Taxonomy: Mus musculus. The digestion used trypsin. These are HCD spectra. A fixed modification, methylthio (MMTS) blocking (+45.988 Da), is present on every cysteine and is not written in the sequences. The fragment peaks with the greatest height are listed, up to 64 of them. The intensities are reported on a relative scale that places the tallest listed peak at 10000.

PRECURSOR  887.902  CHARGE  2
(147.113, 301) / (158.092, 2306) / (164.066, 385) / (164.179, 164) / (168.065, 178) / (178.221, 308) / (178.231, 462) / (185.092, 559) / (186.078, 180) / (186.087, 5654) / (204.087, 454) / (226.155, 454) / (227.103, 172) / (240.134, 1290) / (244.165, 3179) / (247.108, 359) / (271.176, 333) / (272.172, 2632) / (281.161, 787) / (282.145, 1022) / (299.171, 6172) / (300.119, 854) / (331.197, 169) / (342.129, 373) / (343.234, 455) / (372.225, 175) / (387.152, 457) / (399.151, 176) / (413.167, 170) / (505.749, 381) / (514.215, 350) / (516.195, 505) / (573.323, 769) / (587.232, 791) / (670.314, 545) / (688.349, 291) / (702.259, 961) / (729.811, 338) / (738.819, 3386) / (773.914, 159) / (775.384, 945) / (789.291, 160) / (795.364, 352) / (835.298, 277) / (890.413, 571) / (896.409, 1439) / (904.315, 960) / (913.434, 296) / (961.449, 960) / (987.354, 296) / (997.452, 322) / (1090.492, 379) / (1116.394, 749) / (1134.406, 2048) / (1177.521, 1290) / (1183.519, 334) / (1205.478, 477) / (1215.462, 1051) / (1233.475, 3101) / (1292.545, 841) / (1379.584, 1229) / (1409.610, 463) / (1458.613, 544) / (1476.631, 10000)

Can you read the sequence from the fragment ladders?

The precursor ion (m/z 887.902, charge 2+) has a neutral mass of 1773.789 Da.

y ions, from the C-terminus, starting at water plus a proton (19.018):
y1 147.113: +128.095 = K
y2 244.165: +97.052 = P
y3 343.234: +99.069 = V
y5 573.323: +230.089 = a gap consistent with E + T, or M + V
y6 688.349: +115.026 = D
y7 775.384: +87.035 = S
y8 890.413: +115.029 = D
y9 961.449: +71.036 = A
y10 1090.492: +129.043 = E
y11 1177.521: +87.029 = S
y12 1292.545: +115.024 = D
y13 1379.584: +87.039 = S
y14 1476.631: +97.047 = P
From the last y ion to the intact peptide (MH+): 298.17 = residues not identified by this step

b ladder (N-terminus first), start = proton (1.007):
b2 186.087: +185.080 = a gap consistent with A + N, or G + Q
b3 299.171: +113.084 = L/I

What the steps support is [185.080 Da]LPSDSEADSD[230.089 Da]VPK; they leave the rest open. Each L may be isoleucine.

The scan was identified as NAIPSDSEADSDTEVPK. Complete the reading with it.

NA accounts for the 185.080 gap (calc. 185.080).
TE accounts for the 230.089 gap (calc. 230.090).
Peptide mass: 1773.790 Da (calculated).

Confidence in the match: high
Peak identities:
* 147.113 = y1
* 158.092 = a2
* 185.092 = PS internal
* 186.087 = b2
* 226.155 = y2-H2O
* 244.165 = y2
* 271.176 = a3
* 281.161 = b3-H2O
* 282.145 = b3-NH3
* 299.171 = b3
* 300.119 = PSD internal
* 343.234 = y3
* 387.152 = PSDS internal
* 516.195 = PSDSE internal
* 573.323 = y5
* 587.232 = PSDSEA internal
* 688.349 = y6
* 729.811 = y14-H2O++
* 738.819 = y14++
* 775.384 = y7
* 795.364 = y15++
* 890.413 = y8
* 961.449 = y9
* 1090.492 = y10
* 1177.521 = y11
* 1292.545 = y12
* 1379.584 = y13
* 1458.613 = y14-H2O
* 1476.631 = y14